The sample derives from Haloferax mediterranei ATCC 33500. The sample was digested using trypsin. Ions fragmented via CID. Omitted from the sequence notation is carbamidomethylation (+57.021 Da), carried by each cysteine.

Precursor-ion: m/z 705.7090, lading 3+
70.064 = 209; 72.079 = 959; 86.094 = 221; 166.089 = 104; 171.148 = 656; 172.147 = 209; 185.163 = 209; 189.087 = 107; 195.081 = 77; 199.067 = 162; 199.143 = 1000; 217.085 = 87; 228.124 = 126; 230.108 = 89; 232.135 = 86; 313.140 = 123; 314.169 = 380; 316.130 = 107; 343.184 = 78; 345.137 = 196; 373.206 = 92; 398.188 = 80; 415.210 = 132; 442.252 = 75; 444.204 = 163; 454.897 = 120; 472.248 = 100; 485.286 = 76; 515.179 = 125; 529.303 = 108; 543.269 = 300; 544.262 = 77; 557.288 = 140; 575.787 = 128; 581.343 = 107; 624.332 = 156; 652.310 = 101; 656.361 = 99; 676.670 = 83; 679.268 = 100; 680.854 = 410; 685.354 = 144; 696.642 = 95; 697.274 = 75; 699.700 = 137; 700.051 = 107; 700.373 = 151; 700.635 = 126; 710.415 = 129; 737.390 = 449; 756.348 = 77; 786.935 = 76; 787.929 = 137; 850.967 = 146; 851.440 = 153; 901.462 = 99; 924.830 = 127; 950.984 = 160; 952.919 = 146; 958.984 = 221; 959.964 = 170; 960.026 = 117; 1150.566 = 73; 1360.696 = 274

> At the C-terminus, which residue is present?
Arginine, R.

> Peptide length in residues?
Residue count: 19.

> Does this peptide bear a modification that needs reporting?
No, none to report.

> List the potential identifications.
1) VVDTGAVIPLYYNEHVLGR (very strong, 99%)

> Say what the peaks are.
581.343 is y5; 1150.566 is y9; 575.787 is y9^2; 1360.696 is y11 +PL; 680.854 is y11^2; 737.390 is y12^2 +I; 786.935 is y13^2 +V; 850.967 is y15^2 +GA; 958.984 is y17^2 +DT; 199.143 is b2 +VV; 314.169 is b3 +D; 472.248 is b5 +TG; 543.269 is b6 +A; 624.332 is b7-H2O; 171.148 is a2; 699.700 is parent-H2O^3; 700.051 is parent-NH3^3; 345.137 is int. DTGA; 70.064 is imm(P); 72.079 is imm(V); 86.094 is imm(L/I)

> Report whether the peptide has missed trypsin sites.
Missed sites: 0.